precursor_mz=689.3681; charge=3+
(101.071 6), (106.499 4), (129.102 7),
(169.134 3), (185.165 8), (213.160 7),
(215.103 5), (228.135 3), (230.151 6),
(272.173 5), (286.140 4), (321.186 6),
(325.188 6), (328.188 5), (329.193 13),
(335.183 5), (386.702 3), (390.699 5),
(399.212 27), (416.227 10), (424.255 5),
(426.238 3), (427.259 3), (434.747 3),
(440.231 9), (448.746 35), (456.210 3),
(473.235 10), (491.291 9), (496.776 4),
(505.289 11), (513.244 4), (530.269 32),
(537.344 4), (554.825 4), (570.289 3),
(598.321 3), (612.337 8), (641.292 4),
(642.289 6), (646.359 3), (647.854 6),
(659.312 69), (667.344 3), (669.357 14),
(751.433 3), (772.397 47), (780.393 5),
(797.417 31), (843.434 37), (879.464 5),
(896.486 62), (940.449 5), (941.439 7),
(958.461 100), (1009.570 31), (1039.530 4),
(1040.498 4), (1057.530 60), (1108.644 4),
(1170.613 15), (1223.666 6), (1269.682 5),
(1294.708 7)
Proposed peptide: TKENPVQVLVDALENSGPR - 98%
Mods: none | Chemical formula: C88H148N26O31 | Precursor error: +1.0 ppm | Explained intensity: 93% | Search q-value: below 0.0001 | Source protein: Small ribosomal subunit protein uS7 (rps7, Q6LXI3) | Position in protein: 87-105 | Taxon: Methanococcus maripaludis | Neutral mass: 2065.082 Da | Residues whose order the peaks leave open: T1-K2, E3-N4, P18-R19
Fragment assignments: y9 at 958.461, y6 at 659.312, b8 at 896.486, y10 at 1057.530, y7 at 772.397, y8 at 843.434, b8++ at 448.746, y5 at 530.269, b7 at 797.417, b9 at 1009.570, b7++ at 399.212, y11 at 1170.613, b6 at 669.357, y3 at 329.193, b9++ at 505.289, b4 at 473.235, y4 at 416.227, b8-NH3++ at 440.231, b11++ at 612.337, internal-VL-CO at 185.165, b12 at 1294.708, y9-NH3 at 941.439, internal-VL at 213.160, internal-PVQ at 325.188, Q immonium at 101.071, b12++ at 647.854, b11 at 1223.666, y6-NH3 at 642.289, b2 at 230.151, b8-NH3 at 879.464, y12 at 1269.682, internal-LVD at 328.188, b7-NH3 at 780.393, internal-VD at 215.103, y2 at 272.173, b7-NH3++ at 390.699, b6++ at 335.183, internal-PVQV at 424.255, y9-H2O at 940.449, b10 at 1108.644, internal-VDA at 286.140, b10++ at 554.825, y5-NH3 at 513.244, internal-PVQVL at 537.344, y10-NH3 at 1040.498, b9-NH3++ at 496.776, b5 at 570.289, y7++ at 386.702, b4-NH3 at 456.210, internal-VQ at 228.135, internal-VLVD at 427.259

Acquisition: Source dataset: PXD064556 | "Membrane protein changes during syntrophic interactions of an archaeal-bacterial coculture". The study covers Nitratidesulfovibrio vulgaris str. Hildenborough and Methanococcus maripaludis S2. The sample: treatment: monoculture; material: whole cells; medium: CCMA medium, anaerobic, 37 °C; time: stationary phase. Cleaved with trypsin. Peptides were fragmented with HCD and the spectra were recorded on Orbitrap Exploris 480.